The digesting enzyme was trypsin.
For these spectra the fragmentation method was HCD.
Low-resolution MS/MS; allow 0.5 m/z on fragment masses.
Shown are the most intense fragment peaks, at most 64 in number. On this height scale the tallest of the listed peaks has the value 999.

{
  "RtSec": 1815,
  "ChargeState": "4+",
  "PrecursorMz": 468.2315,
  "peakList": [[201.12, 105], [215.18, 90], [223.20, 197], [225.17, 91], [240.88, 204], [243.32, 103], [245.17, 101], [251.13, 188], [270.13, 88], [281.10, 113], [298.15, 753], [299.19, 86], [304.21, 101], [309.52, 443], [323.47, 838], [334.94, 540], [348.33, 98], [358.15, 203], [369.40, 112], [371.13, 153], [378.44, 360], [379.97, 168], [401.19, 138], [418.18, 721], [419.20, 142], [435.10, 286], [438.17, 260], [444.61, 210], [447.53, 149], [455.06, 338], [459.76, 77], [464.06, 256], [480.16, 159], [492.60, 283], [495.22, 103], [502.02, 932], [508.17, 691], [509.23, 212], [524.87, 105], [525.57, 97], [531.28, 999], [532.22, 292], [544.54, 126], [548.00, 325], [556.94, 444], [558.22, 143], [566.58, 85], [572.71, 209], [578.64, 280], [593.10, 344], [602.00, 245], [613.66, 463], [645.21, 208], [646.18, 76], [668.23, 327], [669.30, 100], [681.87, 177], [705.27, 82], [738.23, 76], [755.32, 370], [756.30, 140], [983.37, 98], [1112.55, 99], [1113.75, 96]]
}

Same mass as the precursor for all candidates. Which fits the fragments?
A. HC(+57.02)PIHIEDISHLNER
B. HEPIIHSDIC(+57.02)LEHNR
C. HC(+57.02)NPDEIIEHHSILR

HC(+57.02)PIHIEDISHLNER, candidate A. Matches among the b and y ions: 31 for A, 9 for B and 7 for C.

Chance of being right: 99%
Labelled peaks: 270.13 a2+, 298.15 b2+, 304.21 y2+, 334.94 b8+++ or y5++, 378.44 y6++, 401.19 y3-NH3+, 418.18 y3+, 419.20 y3+ iso1, 435.10 y7++ or b7-H2O++, 455.06 y11+++, 480.16 a4+, 502.02 b8++, 508.17 b4+, 509.23 b4+ iso1, 531.28 y4+, 532.22 y4+ iso1, 556.94 y9++, 558.22 b9++, 602.00 b10++, 613.66 y10++, 645.21 b5+, 646.18 b5+ iso1, 668.23 y5+, 669.30 y5+ iso1, 681.87 y11++, 755.32 y6+, 756.30 y6+ iso1, 983.37 y8+, 1112.55 y9+